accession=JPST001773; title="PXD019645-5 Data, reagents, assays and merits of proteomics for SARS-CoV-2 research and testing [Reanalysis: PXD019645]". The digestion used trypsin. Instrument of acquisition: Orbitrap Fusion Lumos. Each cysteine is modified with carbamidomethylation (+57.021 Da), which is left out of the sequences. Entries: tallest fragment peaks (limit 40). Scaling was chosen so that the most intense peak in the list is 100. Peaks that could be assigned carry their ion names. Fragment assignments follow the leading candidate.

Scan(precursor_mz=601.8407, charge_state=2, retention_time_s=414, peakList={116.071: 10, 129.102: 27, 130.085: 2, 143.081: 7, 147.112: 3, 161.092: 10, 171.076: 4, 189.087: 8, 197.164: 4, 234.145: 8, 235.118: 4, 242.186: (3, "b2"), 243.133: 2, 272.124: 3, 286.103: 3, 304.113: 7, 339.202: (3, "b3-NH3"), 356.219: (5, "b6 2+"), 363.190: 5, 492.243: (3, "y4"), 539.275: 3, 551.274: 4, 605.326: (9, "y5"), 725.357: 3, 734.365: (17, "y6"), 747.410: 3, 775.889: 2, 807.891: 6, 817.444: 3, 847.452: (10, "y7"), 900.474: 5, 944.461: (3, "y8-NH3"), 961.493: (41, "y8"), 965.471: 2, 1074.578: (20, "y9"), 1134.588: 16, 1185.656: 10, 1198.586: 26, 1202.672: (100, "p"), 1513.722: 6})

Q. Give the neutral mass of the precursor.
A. 1201.667 Da, obtained as 2 × (m/z − 1.00728).

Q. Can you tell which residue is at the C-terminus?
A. R, that is, arginine.

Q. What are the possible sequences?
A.
  KLNLELESTR, 99%

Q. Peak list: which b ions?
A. b2 and b6.

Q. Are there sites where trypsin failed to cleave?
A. After K1; 1 in total.

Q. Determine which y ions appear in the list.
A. y4, y5, y6, y7, y8 and y9.